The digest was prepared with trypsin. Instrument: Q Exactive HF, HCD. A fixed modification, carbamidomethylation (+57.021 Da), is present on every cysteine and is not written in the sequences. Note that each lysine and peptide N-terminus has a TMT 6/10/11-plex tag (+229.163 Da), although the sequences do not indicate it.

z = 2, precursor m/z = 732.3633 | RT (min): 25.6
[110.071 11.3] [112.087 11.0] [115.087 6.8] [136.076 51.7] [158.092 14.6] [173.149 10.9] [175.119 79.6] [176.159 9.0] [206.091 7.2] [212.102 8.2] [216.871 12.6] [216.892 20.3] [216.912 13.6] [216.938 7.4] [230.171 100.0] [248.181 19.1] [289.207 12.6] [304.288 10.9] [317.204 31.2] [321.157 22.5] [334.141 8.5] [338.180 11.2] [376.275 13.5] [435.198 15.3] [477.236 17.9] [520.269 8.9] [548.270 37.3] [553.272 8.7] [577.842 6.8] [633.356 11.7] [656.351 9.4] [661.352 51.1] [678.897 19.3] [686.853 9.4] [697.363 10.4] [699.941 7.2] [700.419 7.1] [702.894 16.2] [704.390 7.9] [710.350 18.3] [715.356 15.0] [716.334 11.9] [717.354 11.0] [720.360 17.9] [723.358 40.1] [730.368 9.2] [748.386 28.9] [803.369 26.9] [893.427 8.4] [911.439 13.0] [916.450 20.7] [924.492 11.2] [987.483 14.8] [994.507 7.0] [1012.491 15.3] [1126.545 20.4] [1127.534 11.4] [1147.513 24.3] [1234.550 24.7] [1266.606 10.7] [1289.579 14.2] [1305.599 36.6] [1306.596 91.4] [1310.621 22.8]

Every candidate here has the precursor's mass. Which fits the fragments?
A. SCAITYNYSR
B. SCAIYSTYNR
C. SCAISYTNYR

C (SCAISYTNYR).

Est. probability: 99%
Annotated peaks:
112.087	R-NH3 immonium
136.076	Y immonium
158.092	y1-NH3
175.119	y1
230.171	tag ion
289.207	a1
317.204	b1
321.157	y2-NH3
338.180	y2
435.198	y3-NH3
477.236	b2
520.269	a3
548.270	b3
553.272	y4
633.356	a4
661.352	b4
716.334	y5
723.358	precursor-H2O++
730.368	b5-H2O
748.386	b5
803.369	y6
893.427	b6-H2O
911.439	b6
916.450	y7
987.483	y8
1012.491	b7
1126.545	b8
1147.513	y9
1289.579	b9